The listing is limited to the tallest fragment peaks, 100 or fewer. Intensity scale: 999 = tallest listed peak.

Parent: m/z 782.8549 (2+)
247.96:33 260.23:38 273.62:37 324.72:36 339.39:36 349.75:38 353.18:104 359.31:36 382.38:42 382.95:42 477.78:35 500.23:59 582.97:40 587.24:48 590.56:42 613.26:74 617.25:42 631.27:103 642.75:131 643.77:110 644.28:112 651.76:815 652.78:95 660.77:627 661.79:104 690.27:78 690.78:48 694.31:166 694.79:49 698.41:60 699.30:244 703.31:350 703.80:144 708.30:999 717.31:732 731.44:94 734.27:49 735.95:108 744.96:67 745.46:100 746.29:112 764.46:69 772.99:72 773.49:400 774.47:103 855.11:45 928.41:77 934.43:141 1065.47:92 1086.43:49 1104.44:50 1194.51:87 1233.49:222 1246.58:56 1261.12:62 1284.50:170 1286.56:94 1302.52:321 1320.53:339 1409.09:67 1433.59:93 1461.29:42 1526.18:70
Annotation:
* 934.43 = y8
* 1065.47 = y9
* 1194.51 = y10
* 661.79 = y11²⁺
* 500.23 = b4
* 631.27 = b5
* 746.29 = b6
* 1104.44 = b9
* 1233.49 = b10
* 617.25 = b10²⁺
* 1320.53 = b11
* 660.77 = b11²⁺
* 1433.59 = b12
* 717.31 = b12²⁺
* 652.78 = y11-H2O²⁺
* 353.18 = b3-H2O
* 613.26 = b5-H2O
* 1086.43 = b9-H2O
* 1302.52 = b11-H2O
* 651.76 = b11-H2O²⁺
* 708.30 = b12-H2O²⁺
First choice: ELQEMDKDDESLI, 99%
Formula: C64H105N15O28S | Error: -1.4 ppm | Explained intensity: 58% | Backbone bonds with an ion: 9 of 12 | Protein match: Rho GDP-dissociation inhibitor 2 (ARHGDIB, P52566) | Species: Homo sapiens | Neutral mass: 1563.695 Da | Order not fixed by the main ion series: E1-L2, K7-D9

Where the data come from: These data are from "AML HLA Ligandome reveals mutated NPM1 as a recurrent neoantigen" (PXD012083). Source organism: Homo sapiens. Recorded for this sample: material: peripheral blood mononuclear cells; clinical group: acute myeloid leukemia; extract: HLA-bound peptides (immunoprecipitation). The peptides were analyzed without enzymatic digestion. Which fragmentation method? CID.